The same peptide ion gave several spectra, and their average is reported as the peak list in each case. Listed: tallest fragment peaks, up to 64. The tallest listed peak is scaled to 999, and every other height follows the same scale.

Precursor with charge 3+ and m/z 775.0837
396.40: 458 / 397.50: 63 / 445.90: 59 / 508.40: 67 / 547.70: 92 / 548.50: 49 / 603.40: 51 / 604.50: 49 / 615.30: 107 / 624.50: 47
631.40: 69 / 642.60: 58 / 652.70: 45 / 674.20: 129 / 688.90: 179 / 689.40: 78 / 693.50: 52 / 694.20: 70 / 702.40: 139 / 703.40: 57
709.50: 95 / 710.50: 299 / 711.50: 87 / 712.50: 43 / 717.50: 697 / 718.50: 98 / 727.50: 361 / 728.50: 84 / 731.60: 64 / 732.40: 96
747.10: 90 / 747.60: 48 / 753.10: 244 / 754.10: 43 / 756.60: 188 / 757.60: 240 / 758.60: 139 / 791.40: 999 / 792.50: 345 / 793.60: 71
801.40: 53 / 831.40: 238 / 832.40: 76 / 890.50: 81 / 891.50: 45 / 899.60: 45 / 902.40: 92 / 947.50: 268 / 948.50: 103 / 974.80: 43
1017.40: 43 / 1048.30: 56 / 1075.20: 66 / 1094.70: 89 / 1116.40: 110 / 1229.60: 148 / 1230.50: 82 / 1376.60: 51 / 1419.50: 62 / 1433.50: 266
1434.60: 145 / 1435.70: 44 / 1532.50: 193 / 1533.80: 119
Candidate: DLFKDLVADVIFGVPSVM[Oxidation]VSR - very strong
PTMs: oxidation on M18; Molecular formula: C106H171N25O31S; Calculated monoisotopic mass: 2322.2294 Da; Explained intensity: 61%; Residues whose order the peaks leave open: D1-L2, K4-L6, S16-S20
Identified fragments:
m/z 694.20: y6
m/z 791.40: y7
m/z 396.40: y7(2+)
m/z 890.50: y8
m/z 445.90: y8(2+)
m/z 947.50: y9
m/z 1094.70: y10
m/z 547.70: y10(2+)
m/z 747.10: y14(2+)
m/z 974.80: y18(2+)
m/z 1048.30: y19(2+)
m/z 732.40: b6
m/z 831.40: b7
m/z 902.40: b8
m/z 1017.40: b9
m/z 1116.40: b10
m/z 1229.60: b11
m/z 615.30: b11(2+)
m/z 1376.60: b12
m/z 688.90: b12(2+)
m/z 1433.50: b13
m/z 717.50: b13(2+)
m/z 1075.20: b20(2+)
m/z 702.40: y13-H2O(2+)
m/z 899.60: b17-H2O(2+)
m/z 792.50: y7 isotope
m/z 832.40: b7 isotope
m/z 891.50: y8 isotope
m/z 948.50: y9 isotope
m/z 1230.50: b11 isotope
m/z 1434.60: b13 isotope

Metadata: Source species: Rattus norvegicus. Dissociation method: CID. Fragment m/z values are accurate only to about 0.5.